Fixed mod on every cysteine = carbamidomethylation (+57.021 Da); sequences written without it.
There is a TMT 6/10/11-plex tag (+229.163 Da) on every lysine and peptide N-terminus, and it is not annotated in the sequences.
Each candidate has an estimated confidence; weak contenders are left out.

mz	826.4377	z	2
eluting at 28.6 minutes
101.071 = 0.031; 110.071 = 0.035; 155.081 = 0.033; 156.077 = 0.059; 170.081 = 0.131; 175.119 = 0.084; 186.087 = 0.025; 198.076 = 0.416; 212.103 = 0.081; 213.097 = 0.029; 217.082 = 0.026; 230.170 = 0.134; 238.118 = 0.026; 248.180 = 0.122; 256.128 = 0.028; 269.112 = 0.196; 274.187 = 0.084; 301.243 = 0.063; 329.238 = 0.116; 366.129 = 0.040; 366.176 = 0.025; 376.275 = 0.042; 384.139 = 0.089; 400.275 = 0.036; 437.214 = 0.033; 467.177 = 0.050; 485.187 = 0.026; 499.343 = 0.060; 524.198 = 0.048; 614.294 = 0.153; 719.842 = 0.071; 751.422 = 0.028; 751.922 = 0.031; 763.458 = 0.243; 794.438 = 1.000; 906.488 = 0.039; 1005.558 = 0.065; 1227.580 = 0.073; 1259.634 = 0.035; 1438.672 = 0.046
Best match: VGGATYQVPM(+15.99)EVR
Probability: 0.90
Mods: oxidation on M10; Formula: C69[13C]4H119N18[15N]O22S; Calculated monoisotopic mass: 1650.8602 Da; Precursor mass error: +0.4 ppm; Share of listed intensity explained: 42%; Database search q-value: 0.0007; Source protein: Small ribosomal subunit protein uS7 (rpsG, A0A6P1ZH07); Residues: 80-92; Order taken from the database: G2-Q7, P9-E11
Peak identities: 175.119: y1; 274.187: y2; 329.238: b1; 906.488: b7; 1005.558: b8; 1259.634: y12-CH4SO; 301.243: a1; 794.438: precursor-CH4SO 2+; 101.071: immonium Q; 230.170: cleaved tag

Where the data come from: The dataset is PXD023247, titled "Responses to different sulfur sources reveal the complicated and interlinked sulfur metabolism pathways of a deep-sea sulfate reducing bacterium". The sample was prepared from Oceanidesulfovibrio marinus. Sample details: run type: fraction series; strain: CS1; material: cells. Peptides were produced with trypsin as the protease. The instrument in this experiment was Q Exactive Plus; ions were fragmented by HCD.